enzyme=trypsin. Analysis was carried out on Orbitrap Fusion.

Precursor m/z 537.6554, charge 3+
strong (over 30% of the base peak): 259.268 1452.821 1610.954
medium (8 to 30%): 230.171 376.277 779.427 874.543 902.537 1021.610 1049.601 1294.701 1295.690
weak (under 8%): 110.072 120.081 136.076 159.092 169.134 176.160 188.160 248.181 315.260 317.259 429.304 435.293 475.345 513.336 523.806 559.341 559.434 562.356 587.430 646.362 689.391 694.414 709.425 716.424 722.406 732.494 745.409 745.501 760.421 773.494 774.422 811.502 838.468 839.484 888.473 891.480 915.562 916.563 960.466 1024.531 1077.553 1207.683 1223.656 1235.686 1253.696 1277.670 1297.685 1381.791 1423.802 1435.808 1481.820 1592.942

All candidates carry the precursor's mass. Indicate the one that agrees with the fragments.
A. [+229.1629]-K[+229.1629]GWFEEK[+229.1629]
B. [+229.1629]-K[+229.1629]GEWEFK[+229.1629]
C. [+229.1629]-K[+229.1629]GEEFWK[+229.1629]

C fits best. b and y ions that find a matching peak: 4 for A, 6 for B and 10 for C.

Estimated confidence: high
Identified fragments: Imm-F at 120.081, Imm-W at 159.092, intact tag at 230.171, y1 at 376.277, a1 at 559.434, y2 at 562.356, b1 at 587.430, y3 at 709.425, a3 at 745.501, b3 at 773.494, y4 at 838.468, a4 at 874.543, b4 at 902.537, a5 at 1021.610, y6 at 1024.531, b5 at 1049.601, a6 at 1207.683, b6 at 1235.686, precursor at 1610.954